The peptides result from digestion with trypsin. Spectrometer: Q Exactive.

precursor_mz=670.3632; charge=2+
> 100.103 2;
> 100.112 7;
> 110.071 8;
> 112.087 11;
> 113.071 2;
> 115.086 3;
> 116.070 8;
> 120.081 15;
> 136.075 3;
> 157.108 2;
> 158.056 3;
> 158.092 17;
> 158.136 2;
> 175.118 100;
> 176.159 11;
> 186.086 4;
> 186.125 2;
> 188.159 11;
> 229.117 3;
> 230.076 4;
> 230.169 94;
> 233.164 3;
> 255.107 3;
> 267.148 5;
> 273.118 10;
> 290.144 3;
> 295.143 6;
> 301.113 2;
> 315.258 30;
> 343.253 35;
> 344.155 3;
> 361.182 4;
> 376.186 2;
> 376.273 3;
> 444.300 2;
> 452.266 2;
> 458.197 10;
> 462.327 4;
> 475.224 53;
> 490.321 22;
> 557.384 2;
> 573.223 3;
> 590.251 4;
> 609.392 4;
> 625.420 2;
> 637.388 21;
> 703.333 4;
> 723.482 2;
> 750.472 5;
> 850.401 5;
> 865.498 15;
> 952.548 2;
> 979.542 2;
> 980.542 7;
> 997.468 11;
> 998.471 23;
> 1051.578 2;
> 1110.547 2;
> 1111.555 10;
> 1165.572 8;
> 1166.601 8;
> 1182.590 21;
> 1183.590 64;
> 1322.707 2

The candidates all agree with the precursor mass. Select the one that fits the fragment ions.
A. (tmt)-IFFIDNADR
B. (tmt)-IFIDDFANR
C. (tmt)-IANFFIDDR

Best fit: A
A count of matched b and y ions gives 14 for A, 7 for B and 4 for C.

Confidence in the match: 99%
Interpreted peaks:
112.09: R-NH3 immonium
120.08: F immonium
157.11: y1-H2O
158.09: y1-NH3
175.12: y1
186.09: NA internal
229.12: ID internal
230.08: DN internal
230.17: whole tag
267.15: FF-CO internal
273.12: y2-NH3
290.14: y2
295.14: FF internal
301.11: DNA internal
315.26: a1
343.25: b1
344.16: y3-NH3
361.18: y3
376.19: FID internal
458.20: y4-NH3
462.33: a2
475.22: y4
490.32: b2
573.22: y5-NH3
590.25: y5
609.39: a3
637.39: b3
703.33: y6
750.47: b4
850.40: y7
865.50: b5
979.54: b6
997.47: y8